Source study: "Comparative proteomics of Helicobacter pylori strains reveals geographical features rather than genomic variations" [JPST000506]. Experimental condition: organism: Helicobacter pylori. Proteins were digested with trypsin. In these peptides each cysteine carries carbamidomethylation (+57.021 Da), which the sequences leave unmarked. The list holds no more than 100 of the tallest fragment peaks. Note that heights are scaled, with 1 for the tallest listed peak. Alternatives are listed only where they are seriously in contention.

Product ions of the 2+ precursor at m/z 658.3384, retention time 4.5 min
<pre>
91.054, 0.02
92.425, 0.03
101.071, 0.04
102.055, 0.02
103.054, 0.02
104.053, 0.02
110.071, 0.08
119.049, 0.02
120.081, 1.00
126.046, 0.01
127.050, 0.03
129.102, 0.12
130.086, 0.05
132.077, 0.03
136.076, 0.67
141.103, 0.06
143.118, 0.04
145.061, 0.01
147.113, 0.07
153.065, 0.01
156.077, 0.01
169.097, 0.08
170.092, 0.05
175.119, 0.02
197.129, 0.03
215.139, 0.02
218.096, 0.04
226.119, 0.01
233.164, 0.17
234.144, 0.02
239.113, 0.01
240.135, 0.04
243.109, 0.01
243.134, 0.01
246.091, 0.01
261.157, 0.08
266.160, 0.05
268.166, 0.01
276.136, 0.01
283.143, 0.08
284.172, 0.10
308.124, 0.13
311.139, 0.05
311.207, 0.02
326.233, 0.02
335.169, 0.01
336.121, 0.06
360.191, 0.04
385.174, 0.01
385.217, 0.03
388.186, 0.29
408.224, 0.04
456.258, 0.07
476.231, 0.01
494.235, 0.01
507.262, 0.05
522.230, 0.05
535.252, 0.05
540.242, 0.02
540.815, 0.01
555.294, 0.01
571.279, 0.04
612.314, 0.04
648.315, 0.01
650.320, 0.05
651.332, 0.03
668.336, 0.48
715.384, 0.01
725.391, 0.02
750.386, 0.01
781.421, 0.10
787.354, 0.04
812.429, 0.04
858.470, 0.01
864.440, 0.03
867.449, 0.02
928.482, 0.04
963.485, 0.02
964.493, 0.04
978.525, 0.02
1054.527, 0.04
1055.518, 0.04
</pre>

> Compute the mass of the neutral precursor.
Take the m/z, subtract 1.00728, multiply what remains by 2, and you get 1314.662 Da.

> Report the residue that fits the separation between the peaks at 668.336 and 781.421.
Between the peaks lies a gap of 113.085, matching leucine or isoleucine (L/I), for which the residue mass is 113.084.

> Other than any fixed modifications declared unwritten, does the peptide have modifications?
Yes, record cyclisation to pyroglutamate on the N-terminus.

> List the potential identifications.
(-17.03)-QIYFLPDATHK (99%)

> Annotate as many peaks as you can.
ion	m/z
Imm-F	120.081
Imm-Y	136.076
y6	668.336
b3	388.186
internal-FL-CO	233.164
y1-H2O	129.102
y2	284.172
y7	781.421
Imm-H	110.071
internal-FL	261.157
internal-YF-CO	283.143
y1	147.113
y4	456.258
b4	535.252
internal-YF	311.139
internal-PDATH	522.230
y1-NH3	130.086
y6-H2O	650.320
y2-H2O	266.160
a4	507.262
a3	360.191
y5	571.279
y8	928.482
Imm-Q	101.071
a2	197.129
y3	385.217
internal-PDAT	385.174
internal-TH	239.113

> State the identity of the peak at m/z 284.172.
m/z 284.172 corresponds to y2, i.e. the last 2 residues (HK), charge 1+.

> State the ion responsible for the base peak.
m/z 120.081 is Imm-F: the immonium ion of phenylalanine.